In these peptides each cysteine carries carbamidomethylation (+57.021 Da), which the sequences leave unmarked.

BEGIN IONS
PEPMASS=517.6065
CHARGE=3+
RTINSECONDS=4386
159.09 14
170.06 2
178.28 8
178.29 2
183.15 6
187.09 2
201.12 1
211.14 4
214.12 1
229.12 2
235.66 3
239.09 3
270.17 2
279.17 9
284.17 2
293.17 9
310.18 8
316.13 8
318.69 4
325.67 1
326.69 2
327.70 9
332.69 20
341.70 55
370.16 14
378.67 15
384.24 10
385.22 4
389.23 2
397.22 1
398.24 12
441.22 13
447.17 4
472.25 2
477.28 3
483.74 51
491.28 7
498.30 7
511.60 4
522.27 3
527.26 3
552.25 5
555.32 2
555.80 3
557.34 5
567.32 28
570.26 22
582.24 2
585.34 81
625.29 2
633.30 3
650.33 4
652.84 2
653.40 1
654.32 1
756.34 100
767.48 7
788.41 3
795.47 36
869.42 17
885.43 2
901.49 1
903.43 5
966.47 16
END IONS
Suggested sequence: LRDLSPLWEMYK
Confidence in the match: secure, 99%
Runners-up: none
Calculated mass: 1549.7963 Da
Error: +0.9 ppm
Share of listed intensity explained: 86%
From protein: Cysteine desulfurase IscS (iscS, P0A6B9)
Position in protein: 380-391
Organism: Escherichia coli
Precursor neutral mass: 1549.798 Da
Ion assignments: 159.09 -> imm W; 183.15 -> internal-PL-CO; 201.12 -> internal-LS; 211.14 -> internal-PL; 229.12 -> internal-DL; 284.17 -> b5-H2O++; 293.17 -> b5++; 310.18 -> y2+; 316.13 -> internal-WE; 332.69 -> b6-H2O++; 341.70 -> b6++; 370.16 -> y5-NH3++; 378.67 -> y5++; 385.22 -> b3+; 389.23 -> b7-H2O++; 397.22 -> internal-PLW; 398.24 -> b7++; 441.22 -> y3+; 447.17 -> internal-WEM; 472.25 -> internal-RDLS; 483.74 -> y7++; 491.28 -> b8++; 498.30 -> b4+; 511.60 -> prec-H2O+++; 527.26 -> y8++; 552.25 -> y4-H2O+; 555.80 -> b9++; 557.34 -> a5+; 567.32 -> b5-H2O+; 570.26 -> y4+; 585.34 -> b5+; 756.34 -> y5+; 767.48 -> a7+; 795.47 -> b7+; 869.42 -> y6+; 966.47 -> y7+

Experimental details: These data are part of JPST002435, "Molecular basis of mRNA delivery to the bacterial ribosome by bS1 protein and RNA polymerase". Species: Escherichia coli. The sample: fraction: peptide SEC fraction 11. Proteins were digested with trypsin. Data acquired on Orbitrap Fusion Lumos.